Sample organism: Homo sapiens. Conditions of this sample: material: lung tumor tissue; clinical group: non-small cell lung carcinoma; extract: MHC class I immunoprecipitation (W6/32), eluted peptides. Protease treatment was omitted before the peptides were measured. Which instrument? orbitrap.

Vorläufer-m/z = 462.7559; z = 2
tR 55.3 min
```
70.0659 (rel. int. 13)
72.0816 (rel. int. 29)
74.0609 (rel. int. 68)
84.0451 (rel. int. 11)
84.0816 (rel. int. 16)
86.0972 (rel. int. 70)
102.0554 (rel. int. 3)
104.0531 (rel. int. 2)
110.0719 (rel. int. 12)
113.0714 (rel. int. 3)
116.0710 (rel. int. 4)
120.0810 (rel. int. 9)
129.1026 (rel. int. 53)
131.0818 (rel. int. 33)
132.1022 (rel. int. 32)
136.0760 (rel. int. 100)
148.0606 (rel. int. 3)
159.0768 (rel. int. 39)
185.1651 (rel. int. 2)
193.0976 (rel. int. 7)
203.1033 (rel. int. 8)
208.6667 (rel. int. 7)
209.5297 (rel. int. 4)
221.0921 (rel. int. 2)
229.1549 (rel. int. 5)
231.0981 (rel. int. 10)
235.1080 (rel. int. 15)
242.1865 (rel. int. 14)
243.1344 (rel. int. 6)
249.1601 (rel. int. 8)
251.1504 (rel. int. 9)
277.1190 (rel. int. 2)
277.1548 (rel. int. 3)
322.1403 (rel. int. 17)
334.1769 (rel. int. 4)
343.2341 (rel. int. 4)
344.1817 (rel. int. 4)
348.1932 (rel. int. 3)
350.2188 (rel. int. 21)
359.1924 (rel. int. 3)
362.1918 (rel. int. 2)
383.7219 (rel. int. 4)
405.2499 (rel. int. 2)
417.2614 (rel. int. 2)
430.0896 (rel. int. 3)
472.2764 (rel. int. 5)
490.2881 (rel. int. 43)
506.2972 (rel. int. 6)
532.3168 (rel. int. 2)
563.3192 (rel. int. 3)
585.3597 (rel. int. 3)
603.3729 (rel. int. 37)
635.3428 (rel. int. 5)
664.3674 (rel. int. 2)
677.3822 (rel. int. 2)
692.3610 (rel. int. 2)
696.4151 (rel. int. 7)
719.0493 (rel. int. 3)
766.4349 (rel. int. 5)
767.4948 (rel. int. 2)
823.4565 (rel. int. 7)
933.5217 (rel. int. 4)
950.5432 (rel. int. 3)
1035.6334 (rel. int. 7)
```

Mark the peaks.
132.1022: y1 +L
362.1918: y3 +TE
490.2881: y4 +K
603.3729: y5 +I
766.4349: y6 +Y
383.7219: y6++
823.4565: y7 +G
159.0768: b2 +TG
322.1403: b3 +Y
563.3192: b5 +IK
664.3674: b6 +T
243.1344: y2-H2O
344.1817: y3-H2O
472.2764: y4-H2O
585.3597: y5-H2O
74.0609: a1
131.0818: a2
193.0976: internal GY-CO
203.1033: internal TE-CO
221.0921: internal GY
231.0981: internal TE
242.1865: internal IK
249.1601: internal YI-CO
277.1548: internal YI
334.1769: internal GYI
343.2341: internal IKT
359.1924: internal KTE
405.2499: internal YIK
506.2972: internal YIKT
84.0451: Imm-E-H2O
84.0816: Imm-K-NH3
86.0972: Imm-L/I
102.0554: Imm-E
136.0760: Imm-Y

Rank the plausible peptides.
TGYIKTEL
Confidence: 0.99

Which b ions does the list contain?
b2, b3, b5 and b6.

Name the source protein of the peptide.
Signal transducer and activator of transcription 1-alpha/beta (STAT1, P42224), residues 699 to 706.

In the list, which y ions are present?
y1, y3, y4, y5, y6 and y7.

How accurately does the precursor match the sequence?
By calculation the m/z is 462.7555, which means an error of +0.9 ppm.